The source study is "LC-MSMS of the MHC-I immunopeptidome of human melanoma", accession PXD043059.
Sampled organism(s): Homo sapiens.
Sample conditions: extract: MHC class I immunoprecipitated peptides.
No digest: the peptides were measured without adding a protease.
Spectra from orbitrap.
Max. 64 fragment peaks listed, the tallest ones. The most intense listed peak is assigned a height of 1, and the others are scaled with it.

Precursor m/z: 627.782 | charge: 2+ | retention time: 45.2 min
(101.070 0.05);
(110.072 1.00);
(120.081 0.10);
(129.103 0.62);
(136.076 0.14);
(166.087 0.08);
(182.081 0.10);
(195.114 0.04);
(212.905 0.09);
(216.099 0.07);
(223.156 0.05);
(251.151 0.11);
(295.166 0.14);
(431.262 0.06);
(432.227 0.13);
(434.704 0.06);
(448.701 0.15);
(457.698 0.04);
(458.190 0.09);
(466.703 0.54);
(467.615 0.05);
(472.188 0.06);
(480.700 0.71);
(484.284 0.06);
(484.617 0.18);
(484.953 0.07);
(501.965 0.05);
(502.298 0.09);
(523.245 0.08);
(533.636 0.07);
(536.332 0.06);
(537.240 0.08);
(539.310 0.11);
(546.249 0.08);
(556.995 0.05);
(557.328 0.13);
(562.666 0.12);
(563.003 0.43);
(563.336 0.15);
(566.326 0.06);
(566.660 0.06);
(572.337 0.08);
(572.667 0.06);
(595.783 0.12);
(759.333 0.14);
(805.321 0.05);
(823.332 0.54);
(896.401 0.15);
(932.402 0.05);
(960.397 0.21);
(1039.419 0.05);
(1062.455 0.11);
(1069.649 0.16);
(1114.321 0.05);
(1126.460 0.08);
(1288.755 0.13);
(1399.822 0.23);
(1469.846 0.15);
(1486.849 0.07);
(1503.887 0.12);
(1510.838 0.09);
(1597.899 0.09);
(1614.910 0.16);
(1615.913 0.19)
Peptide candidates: {"KSEM(ox)EMAHLY": "fair", "KSEMEM(ox)AHLY": "speculative"}
Too few site-determining ions to place the modification firmly.
Precursor neutral mass: 1253.549 Da
Explained peaks (first sequence): 182.081 y1, 295.166 y2, 432.227 y3, 1039.419 y8, 1126.460 y9, 823.332 b7, 960.397 b8, 480.700 b8(2+), 537.240 b9(2+), 1062.455 y9-CH4SO, 759.333 b7-CH4SO, 805.321 b7-H2O, 896.401 b8-CH4SO, 472.188 b8-NH3(2+), 932.402 a8, 595.783 prec-CH4SO(2+), 110.072 immonium H, 136.076 immonium Y